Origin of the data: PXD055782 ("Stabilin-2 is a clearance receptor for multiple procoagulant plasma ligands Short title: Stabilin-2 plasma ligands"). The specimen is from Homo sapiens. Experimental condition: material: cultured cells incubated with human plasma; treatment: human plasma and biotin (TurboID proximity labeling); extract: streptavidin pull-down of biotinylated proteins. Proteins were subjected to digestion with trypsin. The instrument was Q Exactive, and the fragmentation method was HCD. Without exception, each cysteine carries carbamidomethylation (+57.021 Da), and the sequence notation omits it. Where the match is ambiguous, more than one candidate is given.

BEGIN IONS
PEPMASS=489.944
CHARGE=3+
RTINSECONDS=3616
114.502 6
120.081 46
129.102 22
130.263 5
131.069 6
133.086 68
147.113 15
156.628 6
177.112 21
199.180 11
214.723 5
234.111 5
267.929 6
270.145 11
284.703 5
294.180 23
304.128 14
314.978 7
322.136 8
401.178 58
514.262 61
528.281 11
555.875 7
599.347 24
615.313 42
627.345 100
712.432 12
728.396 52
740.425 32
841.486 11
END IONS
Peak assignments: y1 +K at 147.113, y2 +F at 294.180, y4 +SF at 528.281, y5 +S at 615.313, y6 +I at 728.396, y7 +I at 841.486, b3 +RED at 401.178, b4 +L at 514.262, b5 +L at 627.345, b6 +I at 740.425, y1-H2O at 129.102, a5 at 599.347, a6 at 712.432, immonium F at 120.081
Suggested sequence: REDLLIISSFFK
Estimated confidence: 99%
Chemical formula: C69H110N16O19
Monoisotopic mass: 1466.8133 Da
Bonds covered: 8 of 11
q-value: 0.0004
Source protein: Transport and Golgi organization protein 1 homolog (MIA3, Q5JRA6)
Location: 920-931
Species: Homo sapiens
Neutral mass: 1466.810 Da
Order not fixed by the main ion series: R1-D3, S9-F10